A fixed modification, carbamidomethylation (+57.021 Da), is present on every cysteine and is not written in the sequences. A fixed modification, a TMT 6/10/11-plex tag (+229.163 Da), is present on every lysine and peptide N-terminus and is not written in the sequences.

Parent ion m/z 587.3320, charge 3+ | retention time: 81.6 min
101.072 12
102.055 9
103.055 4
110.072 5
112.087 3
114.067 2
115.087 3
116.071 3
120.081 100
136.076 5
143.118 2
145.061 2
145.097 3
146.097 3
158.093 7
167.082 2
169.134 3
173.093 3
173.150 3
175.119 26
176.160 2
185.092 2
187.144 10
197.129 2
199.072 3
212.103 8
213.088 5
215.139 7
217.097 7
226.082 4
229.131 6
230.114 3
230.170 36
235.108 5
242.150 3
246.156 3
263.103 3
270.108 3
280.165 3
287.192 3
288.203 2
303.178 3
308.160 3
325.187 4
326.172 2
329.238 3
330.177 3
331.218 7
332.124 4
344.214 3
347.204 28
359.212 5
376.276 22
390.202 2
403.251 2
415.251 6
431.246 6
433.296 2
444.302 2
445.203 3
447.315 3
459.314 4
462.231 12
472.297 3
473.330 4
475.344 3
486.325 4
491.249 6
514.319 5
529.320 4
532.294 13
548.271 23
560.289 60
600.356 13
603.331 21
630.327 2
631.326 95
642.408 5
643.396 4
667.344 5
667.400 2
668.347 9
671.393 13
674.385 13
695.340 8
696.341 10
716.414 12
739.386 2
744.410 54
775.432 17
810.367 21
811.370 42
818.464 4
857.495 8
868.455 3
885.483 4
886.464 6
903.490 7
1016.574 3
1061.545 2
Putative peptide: GGSEALLQTLVDTAR - 0.99
Precursor mass error: +3.6 ppm
Share of listed intensity explained: 49%
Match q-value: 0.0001
Source protein: Cytosolic carboxypeptidase 4 (Agbl1, Q09M05)
Location: 51-65
Order not fixed by the main ion series: L10-V11
Ion assignments: 101.072 is imm. Q, 102.055 is imm. E, 112.087 is imm. R-NH3, 158.093 is y1-NH3, 175.119 is y1, 229.131 is y2-NH3, 230.170 is tag ion, 246.156 is y2, 287.192 is b1, 330.177 is y3-NH3, 344.214 is b2, 347.204 is y3, 403.251 is a3, 431.246 is b3, 445.203 is y4-NH3, 462.231 is y4, 532.294 is a4, 560.289 is b4, 603.331 is a5, 631.326 is b5, 674.385 is y6, 716.414 is a6, 744.410 is b6, 775.432 is y7, 857.495 is b7, 885.483 is y8-H2O, 886.464 is y8-NH3, 903.490 is y8, 1016.574 is y9

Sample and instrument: Organism: Mus musculus. Conditions of this sample: material: skeletal muscle. Peptides were generated by digestion with trypsin. Instrument used: Q Exactive HF.